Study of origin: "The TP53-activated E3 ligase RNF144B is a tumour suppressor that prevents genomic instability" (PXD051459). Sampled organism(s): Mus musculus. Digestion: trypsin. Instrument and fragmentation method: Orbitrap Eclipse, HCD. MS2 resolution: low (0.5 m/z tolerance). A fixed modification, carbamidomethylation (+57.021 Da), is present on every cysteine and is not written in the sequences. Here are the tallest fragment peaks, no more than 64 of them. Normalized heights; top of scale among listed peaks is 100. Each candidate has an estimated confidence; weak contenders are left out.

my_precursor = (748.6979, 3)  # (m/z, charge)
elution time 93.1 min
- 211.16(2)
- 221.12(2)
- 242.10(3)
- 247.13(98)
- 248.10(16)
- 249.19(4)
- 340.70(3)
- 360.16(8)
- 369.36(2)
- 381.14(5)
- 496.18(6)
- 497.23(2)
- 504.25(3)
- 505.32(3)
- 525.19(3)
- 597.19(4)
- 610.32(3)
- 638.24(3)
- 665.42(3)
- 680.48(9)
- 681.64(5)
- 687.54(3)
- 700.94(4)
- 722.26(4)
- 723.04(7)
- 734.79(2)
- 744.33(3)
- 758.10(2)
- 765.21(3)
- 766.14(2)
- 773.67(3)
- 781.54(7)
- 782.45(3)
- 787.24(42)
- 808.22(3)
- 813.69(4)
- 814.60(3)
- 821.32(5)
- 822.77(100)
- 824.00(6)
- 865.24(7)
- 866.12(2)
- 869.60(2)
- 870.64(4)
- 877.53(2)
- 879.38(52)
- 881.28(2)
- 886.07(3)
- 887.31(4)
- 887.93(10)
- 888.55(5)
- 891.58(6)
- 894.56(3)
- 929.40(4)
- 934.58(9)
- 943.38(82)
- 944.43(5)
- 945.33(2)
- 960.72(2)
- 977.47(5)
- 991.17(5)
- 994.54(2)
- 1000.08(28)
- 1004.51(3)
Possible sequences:
1. DQHDTFFLRDPAEALQLPM, probability 99%
PTMs: none | Explained intensity: 63% | Bonds covered: 11 of 18 | Protein's organism: Mus musculus | Termini: one end was not made by the enzyme | Residues the ladder does not order: D1-H3, F7-L8, R9-D10, P11-E13, P18-M19
What each peak is:
247.13,y2
360.16,y3
381.14,b3
496.18,b4
497.23,b4 iso1
597.19,b5
638.24,b10(2+)
744.33,b6
787.24,b13(2+)
822.77,b14(2+)
879.38,b15(2+)
943.38,b16(2+)
1004.51,b8